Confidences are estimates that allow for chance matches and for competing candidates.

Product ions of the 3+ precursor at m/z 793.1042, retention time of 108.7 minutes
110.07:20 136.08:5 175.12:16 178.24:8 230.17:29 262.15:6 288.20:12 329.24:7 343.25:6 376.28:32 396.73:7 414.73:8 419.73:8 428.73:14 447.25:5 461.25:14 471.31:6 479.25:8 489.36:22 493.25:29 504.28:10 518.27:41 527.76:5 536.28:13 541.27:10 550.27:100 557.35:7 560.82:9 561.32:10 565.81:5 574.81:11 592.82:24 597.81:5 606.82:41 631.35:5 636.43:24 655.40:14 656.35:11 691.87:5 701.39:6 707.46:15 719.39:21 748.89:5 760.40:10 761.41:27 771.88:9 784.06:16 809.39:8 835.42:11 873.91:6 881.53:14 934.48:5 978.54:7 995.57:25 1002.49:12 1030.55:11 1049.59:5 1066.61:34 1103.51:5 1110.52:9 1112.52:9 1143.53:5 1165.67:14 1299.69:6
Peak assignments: 376.28 y1 +K[+229.1629], 489.36 y2 +L, 636.43 y3 +F, 707.46 y4 +A, 881.53 y6 +SS, 995.57 y7 +N, 1066.61 y8 +A, 1165.67 y9 +V, 719.39 b5, 428.73 b6^2 +H, 493.25 b7^2 +E, 550.27 b8^2 +N, 606.82 b9^2 +I, 656.35 b10^2 +V, 691.87 b11^2 +A, 748.89 b12^2 +N, 978.54 y7-NH3, 1049.59 y8-NH3, 655.40 b5-CH4SO, 701.39 b5-H2O, 419.73 b6-H2O^2, 541.27 b8-H2O^2, 597.81 b9-H2O^2, 110.07 immonium H, 230.17 tag ion
What it could be:
  [+229.1629]-GAM[+15.9949]LTHENIVANSSAFLK[+229.1629], 0.99
Mods: a TMT 6/10/11-plex tag on the N-terminus, oxidation on M3 and a TMT 6/10/11-plex tag on K18; Formula: C99[13C]8H175N25[15N]2O31S; Calculated mass: 2376.2877 Da; Precursor mass error: +1.3 ppm; Share of listed intensity explained: 56%; Bonds covered: 12 of 17; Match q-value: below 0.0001; Protein's organism: Felis catus; Observed mass: 2376.291 Da
Further peaks fit a co-eluting peptide: [+229.1629]-VIDPATATSVDLR (2+), giving 175.12 y1, 288.20 y2, 557.35 b3, 761.41 y7, 1030.55 y10, 1299.69 b11

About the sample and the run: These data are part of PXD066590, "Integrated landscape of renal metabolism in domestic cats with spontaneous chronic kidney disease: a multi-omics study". Sample: Felis catus. Conditions of this sample: material: kidney cortex. Proteins were digested with trypsin. Acquisition was done on Orbitrap Fusion Lumos.